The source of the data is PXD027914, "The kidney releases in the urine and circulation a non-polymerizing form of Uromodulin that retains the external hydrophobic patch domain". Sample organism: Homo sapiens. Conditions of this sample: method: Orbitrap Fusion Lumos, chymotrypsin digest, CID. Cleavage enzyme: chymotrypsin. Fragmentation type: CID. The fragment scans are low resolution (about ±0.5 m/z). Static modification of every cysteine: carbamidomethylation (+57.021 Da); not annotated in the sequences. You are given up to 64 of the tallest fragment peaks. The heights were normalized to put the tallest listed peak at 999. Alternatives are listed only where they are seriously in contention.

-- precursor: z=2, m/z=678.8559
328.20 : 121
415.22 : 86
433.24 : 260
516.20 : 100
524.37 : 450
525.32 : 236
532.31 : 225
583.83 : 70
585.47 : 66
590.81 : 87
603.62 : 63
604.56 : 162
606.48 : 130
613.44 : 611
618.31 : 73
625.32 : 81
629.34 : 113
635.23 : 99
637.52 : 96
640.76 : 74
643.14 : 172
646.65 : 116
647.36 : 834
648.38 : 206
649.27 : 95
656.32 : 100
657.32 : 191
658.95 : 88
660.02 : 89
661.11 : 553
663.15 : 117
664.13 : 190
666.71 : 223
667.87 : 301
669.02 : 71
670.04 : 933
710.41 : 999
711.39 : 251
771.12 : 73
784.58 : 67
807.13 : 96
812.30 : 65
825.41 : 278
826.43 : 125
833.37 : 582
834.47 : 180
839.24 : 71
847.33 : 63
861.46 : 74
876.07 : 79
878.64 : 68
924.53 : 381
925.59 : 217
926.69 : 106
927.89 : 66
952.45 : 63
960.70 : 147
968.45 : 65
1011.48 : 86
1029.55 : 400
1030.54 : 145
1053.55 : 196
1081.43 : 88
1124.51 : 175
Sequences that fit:
  LDVPVWDVEATL | 0.99
Modifications: none; Molecular formula: C63H97N13O20; Theoretical neutral mass: 1355.6973 Da; Error: -0.0 ppm; Intensity explained: 56%; Cleavages seen: 7 of 11; Species: Homo sapiens; Precursor neutral mass: 1355.697 Da; Order not fixed by the main ion series: L1-V3, P4-V5, T11-L12
Peak annotations:
710.41 b6
670.04 precursor-H2O++
647.36 y6
833.37 y7
524.37 b5
1029.55 y9
924.53 b8
825.41 b7
433.24 y4
711.39 b6 isotope
532.31 y5
925.59 b8 isotope
648.38 y6 isotope
1053.55 b9
834.47 y7 isotope
1124.51 b10
1030.54 y9 isotope
826.43 b7 isotope
328.20 b3
629.34 y6-H2O
415.22 y4-H2O